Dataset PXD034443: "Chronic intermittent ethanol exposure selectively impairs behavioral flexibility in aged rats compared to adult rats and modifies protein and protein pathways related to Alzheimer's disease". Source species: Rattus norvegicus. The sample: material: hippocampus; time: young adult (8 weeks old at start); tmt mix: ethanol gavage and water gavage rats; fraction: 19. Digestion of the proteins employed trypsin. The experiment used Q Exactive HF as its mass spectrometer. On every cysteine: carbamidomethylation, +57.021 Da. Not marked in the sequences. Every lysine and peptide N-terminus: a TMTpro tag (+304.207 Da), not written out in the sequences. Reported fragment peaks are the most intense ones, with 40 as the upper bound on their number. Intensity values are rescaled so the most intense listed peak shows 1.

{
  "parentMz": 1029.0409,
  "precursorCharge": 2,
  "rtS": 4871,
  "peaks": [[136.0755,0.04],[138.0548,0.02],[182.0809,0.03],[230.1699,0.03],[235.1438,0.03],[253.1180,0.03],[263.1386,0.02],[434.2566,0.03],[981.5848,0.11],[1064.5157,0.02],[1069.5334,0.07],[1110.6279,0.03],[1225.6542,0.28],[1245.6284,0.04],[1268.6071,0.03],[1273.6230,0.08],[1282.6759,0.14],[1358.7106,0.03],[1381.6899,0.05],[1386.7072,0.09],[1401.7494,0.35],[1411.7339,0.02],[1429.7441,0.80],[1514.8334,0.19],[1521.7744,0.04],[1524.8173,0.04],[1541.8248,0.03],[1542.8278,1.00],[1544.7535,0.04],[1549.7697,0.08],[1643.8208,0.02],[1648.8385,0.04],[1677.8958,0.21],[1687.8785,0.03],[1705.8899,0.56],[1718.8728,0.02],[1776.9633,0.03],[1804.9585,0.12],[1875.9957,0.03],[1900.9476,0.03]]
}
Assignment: EKDEDGFLYVAY (secure)
Mods: only the fixed ones
Chemical formula: C83[13C]14H143N15[15N]4O29
Monoisotopic mass: 2056.0650 Da
Precursor mass error: +1.1 ppm
Explained intensity: 84%
Backbone bonds with an ion: 10 of 11
Observed mass: 2056.067 Da
Termini: one end was not made by the enzyme
Order not fixed by the main ion series: K2-D3
Peak identities:
- 182.08: y1
- 253.12: y2
- 434.26: b1
- 981.58: b3
- 1110.63: b4
- 1225.65: b5
- 1282.68: b6
- 1429.74: b7
- 1542.83: b8
- 1705.89: b9
- 1804.96: b10
- 1876.00: b11
- 1411.73: b7-H2O
- 1524.82: b8-H2O
- 1687.88: b9-H2O
- 1401.75: a7
- 1514.83: a8
- 1677.90: a9
- 1776.96: a10
- 235.14: int YV-CO
- 263.14: int YV
- 136.08: Imm-Y